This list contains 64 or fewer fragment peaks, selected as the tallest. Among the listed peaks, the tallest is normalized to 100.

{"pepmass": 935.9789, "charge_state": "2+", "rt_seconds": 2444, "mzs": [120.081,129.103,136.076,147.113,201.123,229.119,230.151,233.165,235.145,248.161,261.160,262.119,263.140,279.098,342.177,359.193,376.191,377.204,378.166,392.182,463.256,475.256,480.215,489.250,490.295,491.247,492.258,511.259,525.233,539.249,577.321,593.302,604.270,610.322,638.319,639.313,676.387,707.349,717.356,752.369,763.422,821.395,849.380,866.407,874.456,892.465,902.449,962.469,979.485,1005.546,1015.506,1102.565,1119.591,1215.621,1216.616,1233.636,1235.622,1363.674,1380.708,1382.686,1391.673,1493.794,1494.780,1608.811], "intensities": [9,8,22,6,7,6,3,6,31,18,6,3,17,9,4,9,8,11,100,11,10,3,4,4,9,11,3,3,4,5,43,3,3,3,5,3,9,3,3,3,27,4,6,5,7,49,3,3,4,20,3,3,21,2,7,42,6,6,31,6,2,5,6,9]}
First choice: VYDLFNNIESVSLETK
Est. probability: 0.99
Modified residues: none
Elemental formula: C84H131N19O29
Theoretical neutral mass: 1869.9360 Da
Mass error: +3.9 ppm
From protein: Conserved hypothetical archaeal protein (MMP0934, Q6LYQ4)
Protein positions: 182-197
Organism: Methanococcus maripaludis
Precursor neutral mass: 1869.943 Da
Residues whose order the peaks leave open: V1-Y2, S12-L13
Peak labels:
b3 378.166
y8 892.465
y5 577.321
y11 1233.636
y12 1380.708
a2 235.145
y7 763.422
imm(Y) 136.076
y10 1119.591
y9 1005.546
y2 248.161
b2 263.140
y3 377.204
b4 491.247
int YDL 392.182
a4 463.256
int YD 279.098
y6 676.387
y3-H2O 359.193
imm(F) 120.081
y14 1608.811
y1-H2O 129.103
int DLF 376.191
int SL 201.123
y11-NH3 1216.616
y8-H2O 874.456
int LF-CO 233.165
int LF 261.160
int DL 229.119
b7-NH3 849.380
y1 147.113
y13 1493.794
b7 866.407
b5 638.319
int YDLF 539.249
int LFNN 489.250
int NNI 342.177
b8 979.485
b6 752.369
a5 610.322
int FN 262.119
b8-NH3 962.469
y2-H2O 230.151
y10-NH3 1102.565
y11-H2O 1215.621

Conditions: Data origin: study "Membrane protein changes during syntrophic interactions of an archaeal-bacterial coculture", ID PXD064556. Species listed for the study: Nitratidesulfovibrio vulgaris str. Hildenborough and Methanococcus maripaludis S2. Sample details: treatment: monoculture; material: whole cells; medium: CCMA medium, anaerobic, 37 °C; time: stationary phase. Digestion: trypsin. Fragmentation: HCD; instrument: Orbitrap Exploris 480.